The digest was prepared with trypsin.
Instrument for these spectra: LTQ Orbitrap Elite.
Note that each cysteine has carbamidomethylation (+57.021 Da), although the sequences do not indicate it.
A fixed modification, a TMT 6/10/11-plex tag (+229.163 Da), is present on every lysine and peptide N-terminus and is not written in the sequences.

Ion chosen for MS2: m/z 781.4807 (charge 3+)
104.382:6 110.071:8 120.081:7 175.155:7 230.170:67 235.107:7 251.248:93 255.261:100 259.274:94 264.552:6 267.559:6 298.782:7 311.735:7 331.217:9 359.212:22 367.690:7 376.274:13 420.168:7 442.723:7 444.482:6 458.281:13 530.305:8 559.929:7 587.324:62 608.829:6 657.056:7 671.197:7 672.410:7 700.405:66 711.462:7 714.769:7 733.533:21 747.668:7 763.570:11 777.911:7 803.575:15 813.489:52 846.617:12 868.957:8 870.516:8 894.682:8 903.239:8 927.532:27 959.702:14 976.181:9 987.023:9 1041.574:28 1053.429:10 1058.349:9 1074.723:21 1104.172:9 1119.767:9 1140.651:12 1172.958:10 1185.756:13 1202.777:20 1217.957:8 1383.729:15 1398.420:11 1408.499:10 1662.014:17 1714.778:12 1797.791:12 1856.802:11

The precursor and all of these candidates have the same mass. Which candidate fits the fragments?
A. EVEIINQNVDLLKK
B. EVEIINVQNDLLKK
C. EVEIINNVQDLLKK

Answer: C, EVEIINNVQDLLKK. Count of matched b and y ions: 12 for A, 12 for B and 15 for C.

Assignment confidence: confident, 99%
Peaks accounted for: y1 at 376.274 | y2 at 733.533 | y3 at 846.617 | y4 at 959.702 | y5 at 1074.723 | y6 at 1202.777 | b1 at 359.212 | b2 at 458.281 | b3 at 587.324 | b4 at 700.405 | b5 at 813.489 | b6 at 927.532 | b7 at 1041.574 | b8 at 1140.651 | b10 at 1383.729 | y6-17 at 1185.756 | a1 at 331.217 | a4 at 672.410 | cleaved tag at 230.170